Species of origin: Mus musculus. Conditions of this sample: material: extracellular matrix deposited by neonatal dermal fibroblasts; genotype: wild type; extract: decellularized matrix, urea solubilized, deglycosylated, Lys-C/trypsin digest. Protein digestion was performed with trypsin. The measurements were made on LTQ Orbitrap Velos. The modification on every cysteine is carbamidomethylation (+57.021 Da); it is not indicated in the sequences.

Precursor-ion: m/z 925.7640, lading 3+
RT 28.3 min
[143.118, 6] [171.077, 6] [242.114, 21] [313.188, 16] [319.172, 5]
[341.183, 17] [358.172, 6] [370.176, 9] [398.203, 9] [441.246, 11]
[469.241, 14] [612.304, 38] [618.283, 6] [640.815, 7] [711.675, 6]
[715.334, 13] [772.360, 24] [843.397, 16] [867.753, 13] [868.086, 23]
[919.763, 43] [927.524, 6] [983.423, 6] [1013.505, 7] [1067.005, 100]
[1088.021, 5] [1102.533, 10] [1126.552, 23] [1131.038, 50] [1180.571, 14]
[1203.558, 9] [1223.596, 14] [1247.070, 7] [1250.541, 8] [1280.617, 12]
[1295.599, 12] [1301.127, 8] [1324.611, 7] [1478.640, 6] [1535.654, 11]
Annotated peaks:
mz,ion
319.172,y3+ +SGR
618.283,y6+ +P(+15.99)GE
715.334,y7+ +P
358.172,y7++
772.360,y8+ +G
843.397,y9+ +A
1013.505,y11+ +GL
1126.552,y12+ +P(+15.99)
1223.596,y13+ +P
612.304,y13++
1280.617,y14+ +G
640.815,y14++
1088.021,y23++
1203.558,y26++ +GSS
1247.070,y27++ +S
1295.599,y28++ +P
370.176,b4+
983.423,b11-NH3+
1250.541,b14-NH3+
1478.640,b16-NH3+
1535.654,b17-NH3+
919.763,precursor-H2O+++
171.077,internal-P(+15.99)G
242.114,internal-GPS
Peptide: QGPSGSSGERGPP(+15.99)GPMGPP(+15.99)GLAGPP(+15.99)GESGR - 0.35
Neutral mass: 2774.270 Da